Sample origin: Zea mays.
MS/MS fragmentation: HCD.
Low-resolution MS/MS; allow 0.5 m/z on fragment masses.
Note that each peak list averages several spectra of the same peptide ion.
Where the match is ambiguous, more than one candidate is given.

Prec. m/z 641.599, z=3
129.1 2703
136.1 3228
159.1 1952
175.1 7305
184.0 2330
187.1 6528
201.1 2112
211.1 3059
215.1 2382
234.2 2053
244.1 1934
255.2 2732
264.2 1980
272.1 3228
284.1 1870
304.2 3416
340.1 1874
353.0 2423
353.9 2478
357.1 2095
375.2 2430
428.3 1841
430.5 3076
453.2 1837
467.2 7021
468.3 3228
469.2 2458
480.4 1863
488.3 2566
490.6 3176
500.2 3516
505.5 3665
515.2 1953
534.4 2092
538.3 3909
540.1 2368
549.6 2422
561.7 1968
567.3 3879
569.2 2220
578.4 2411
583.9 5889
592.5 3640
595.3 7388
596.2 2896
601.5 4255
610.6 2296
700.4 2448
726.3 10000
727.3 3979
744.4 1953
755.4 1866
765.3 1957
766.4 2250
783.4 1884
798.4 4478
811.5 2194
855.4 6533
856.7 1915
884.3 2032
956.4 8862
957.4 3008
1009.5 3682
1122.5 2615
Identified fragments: 175.1 y(1) +R | 304.2 y(2) +E | 467.2 y(3) +Y | 234.2 y(3)++ | 595.3 y(4) +Q | 726.3 y(5) +M | 428.3 y(6)++ +E | 956.4 y(7) +T | 811.5 y(13)++ | 215.1 b(2) +DV | 1122.5 y(9)-H2O | 284.1 b(3)-H2O | 765.3 b(7)-H2O | 187.1 a(2) | 136.1 Y immonium | 596.2 y(4) isotope | 727.3 y(5) isotope | 957.4 y(7) isotope
Assignment: DVSNAS(ph)ELATEMQYER
Posterior probability: 55%
Could also be: DVS(ph)NASELATEMQYER [40%]; DVSNASELAT(ph)EMQYER [5%]
Too few site-determining ions to place the modification firmly.